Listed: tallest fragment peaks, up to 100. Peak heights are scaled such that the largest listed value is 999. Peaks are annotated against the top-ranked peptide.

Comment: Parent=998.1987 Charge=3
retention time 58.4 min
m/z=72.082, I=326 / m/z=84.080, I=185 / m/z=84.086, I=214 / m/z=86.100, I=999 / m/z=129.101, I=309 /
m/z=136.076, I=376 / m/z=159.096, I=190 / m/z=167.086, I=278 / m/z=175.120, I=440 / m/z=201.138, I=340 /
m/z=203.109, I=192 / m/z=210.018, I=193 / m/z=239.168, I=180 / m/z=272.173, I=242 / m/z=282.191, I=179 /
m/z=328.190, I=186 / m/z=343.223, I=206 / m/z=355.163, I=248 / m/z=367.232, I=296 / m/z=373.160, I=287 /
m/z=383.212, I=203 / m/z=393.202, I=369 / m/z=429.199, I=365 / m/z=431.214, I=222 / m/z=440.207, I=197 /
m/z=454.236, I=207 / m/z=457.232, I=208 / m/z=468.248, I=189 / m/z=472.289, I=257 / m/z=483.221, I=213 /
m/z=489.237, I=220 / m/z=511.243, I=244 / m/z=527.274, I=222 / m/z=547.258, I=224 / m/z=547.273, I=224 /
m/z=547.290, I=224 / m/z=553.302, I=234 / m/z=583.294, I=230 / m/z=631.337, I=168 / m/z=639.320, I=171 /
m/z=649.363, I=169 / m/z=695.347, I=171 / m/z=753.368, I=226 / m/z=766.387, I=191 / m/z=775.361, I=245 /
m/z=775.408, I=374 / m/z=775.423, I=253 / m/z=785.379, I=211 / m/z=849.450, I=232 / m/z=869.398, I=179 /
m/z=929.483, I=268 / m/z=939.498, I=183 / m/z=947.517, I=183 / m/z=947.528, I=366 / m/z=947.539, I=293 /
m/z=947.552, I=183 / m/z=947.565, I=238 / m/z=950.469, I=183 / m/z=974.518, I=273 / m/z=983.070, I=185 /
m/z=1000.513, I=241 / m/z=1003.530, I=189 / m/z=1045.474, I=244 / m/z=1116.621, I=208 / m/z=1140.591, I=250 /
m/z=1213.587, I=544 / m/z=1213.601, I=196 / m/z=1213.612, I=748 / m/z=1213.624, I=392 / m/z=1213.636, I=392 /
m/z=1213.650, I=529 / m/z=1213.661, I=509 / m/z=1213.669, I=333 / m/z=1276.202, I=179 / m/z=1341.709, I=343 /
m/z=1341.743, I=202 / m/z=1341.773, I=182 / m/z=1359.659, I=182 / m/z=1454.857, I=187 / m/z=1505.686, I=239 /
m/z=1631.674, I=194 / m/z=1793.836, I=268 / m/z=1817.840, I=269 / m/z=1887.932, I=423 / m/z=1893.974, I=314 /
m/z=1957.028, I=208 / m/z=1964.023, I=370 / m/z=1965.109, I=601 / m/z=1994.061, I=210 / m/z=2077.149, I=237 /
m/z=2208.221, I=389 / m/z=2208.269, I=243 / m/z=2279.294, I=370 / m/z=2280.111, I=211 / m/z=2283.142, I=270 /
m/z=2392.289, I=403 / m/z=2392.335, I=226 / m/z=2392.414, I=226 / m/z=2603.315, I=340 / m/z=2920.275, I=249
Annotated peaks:
| m/z | ion |
|---|---|
| 175.120 | y1 +R |
| 547.290 | y5 |
| 775.408 | y7 +ID |
| 1213.636 | y11 |
| 1341.743 | y12 +K |
| 849.450 | y15(2+) +WGL |
| 947.528 | y17(2+) +PV |
| 1965.109 | y18 +A |
| 1276.202 | y24(2+) |
| 974.518 | y18-NH3(2+) |
| 511.243 | b5-H2O |
| 72.082 | imm(V) |
| 84.080 | imm(K-NH3) |
Peptide candidates: {"VDVQSALAMLAPVWGLKPLLDIDEATAR": 0.90}
Mods: none | Calculated monoisotopic mass: 2991.6103 Da | Precursor mass error: -12.0 ppm | Neutral mass: 2991.574 Da | Order not fixed by the main ion series: V1-Q4, S5-L10, P12-V13, W14-L16, P18-D21, I22-D23, E24-A27

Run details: The sample material stems from Streptomyces globisporus. Conditions of this sample: material: mycelium; setting: rhizosphere isolate of wild medicinal plants; medium: ISP-4 broth; time: 3 days growth; extract: intracellular proteins, tryptic digest. The proteins were cleaved with trypsin. Mass spectrometer: TripleTOF 5600.